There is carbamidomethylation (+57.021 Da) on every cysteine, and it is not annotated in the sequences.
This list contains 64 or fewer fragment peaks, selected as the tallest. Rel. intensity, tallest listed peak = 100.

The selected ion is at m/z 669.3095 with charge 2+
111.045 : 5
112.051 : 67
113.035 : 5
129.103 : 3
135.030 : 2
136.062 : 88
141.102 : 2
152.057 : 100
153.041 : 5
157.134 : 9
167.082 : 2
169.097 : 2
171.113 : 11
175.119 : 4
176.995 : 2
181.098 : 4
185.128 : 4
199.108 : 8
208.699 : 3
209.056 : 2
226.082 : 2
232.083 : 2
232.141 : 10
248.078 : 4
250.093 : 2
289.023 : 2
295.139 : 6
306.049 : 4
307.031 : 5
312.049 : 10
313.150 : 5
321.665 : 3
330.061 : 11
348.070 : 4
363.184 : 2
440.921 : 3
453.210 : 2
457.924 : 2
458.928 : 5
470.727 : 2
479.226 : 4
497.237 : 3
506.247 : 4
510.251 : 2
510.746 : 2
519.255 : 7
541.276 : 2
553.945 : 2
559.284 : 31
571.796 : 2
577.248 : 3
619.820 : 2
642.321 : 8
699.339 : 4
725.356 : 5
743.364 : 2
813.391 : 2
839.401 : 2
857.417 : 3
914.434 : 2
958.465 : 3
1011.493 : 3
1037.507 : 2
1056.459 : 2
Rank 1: IAPTNTT(+79.97)PTEGR (confident, 98%)
Molecular formula: C52H89N16O23P
Monoisotopic mass: 1336.6024 Da
Share of listed intensity explained: 16%
Backbone bonds with an ion: 4 of 11
Protein: Kelch domain-containing protein-containing protein (pod-4, Q7SG00)
Protein positions: 37-48
Taxon: Neurospora crassa
Precursor neutral mass: 1336.604 Da
Residues whose order the peaks leave open: I1-A2, P3-T7, P8-E10
Fragment matches:
157.134,a2
175.119,y1
185.128,b2
232.141,y2
321.665,y6-H3PO4^2+
541.276,y5-H2O
559.284,y5
577.248,y10^2+
642.321,y6-H3PO4
743.364,y7-H3PO4
857.417,y8-H3PO4
958.465,y9-H3PO4

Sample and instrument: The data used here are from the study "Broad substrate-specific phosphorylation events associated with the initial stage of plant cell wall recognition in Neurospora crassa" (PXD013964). The sample is from Neurospora crassa. The protease here was trypsin. Spectra from Q Exactive.